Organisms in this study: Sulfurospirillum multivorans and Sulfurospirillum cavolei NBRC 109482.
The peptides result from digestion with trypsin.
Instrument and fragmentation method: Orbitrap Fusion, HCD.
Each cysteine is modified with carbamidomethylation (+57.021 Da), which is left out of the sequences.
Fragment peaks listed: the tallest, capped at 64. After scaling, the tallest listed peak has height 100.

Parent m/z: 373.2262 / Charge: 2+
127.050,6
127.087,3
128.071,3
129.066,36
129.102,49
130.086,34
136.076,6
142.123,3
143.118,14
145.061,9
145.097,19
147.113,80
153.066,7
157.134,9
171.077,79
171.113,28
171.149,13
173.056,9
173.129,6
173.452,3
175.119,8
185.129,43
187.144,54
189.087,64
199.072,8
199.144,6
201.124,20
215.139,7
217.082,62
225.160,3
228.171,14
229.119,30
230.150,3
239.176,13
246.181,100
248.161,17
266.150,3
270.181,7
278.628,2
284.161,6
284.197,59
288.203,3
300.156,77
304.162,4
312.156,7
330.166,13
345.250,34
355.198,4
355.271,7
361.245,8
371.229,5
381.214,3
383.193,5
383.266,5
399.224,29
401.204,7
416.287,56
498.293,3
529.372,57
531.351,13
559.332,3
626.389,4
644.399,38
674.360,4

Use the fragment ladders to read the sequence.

The 2+ precursor at m/z 373.2262 corresponds to a neutral mass of 744.438 Da.

We read the y series from the C-terminus, starting from water plus a proton (19.018):
y1 147.113: +128.095 = K
y2 246.181: +99.068 = V
y3 345.250: +99.069 = V
y4 416.287: +71.037 = A
y5 529.372: +113.085 = L/I
y6 644.399: +115.027 = D
Taking the last y ion from MH+ leaves 101.05 = T

Start at 1.007 (a proton) and follow the b series from the N-terminus:
b2 217.082: +216.075 = a gap consistent with D + T, or E + S
b3 330.166: +113.084 = L/I
b4 401.204: +71.038 = A
How far from the last b ion to MH+ minus water? 326.23 = an unresolved gap

So the match is TDLAVVK, and its mass works out to 744.438 Da. The ladders do not distinguish L from I.

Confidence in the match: 99%
Ions assigned: 129.102 y1-H2O | 130.086 y1-NH3 | 143.118 AV-CO internal | 147.113 y1 | 157.134 LA-CO internal | 171.113 AV internal | 171.149 VV-CO internal | 185.129 LA internal | 189.087 a2 | 199.072 b2-H2O | 199.144 VV internal | 201.124 DL-CO internal | 217.082 b2 | 228.171 y2-H2O | 229.119 DL internal | 246.181 y2 | 270.181 AVV internal | 284.197 LAV internal | 300.156 DLA internal | 312.156 b3-H2O | 330.166 b3 | 345.250 y3 | 383.193 b4-H2O | 383.266 LAVV internal | 399.224 DLAV internal | 401.204 b4 | 416.287 y4 | 529.372 y5 | 626.389 y6-H2O | 644.399 y6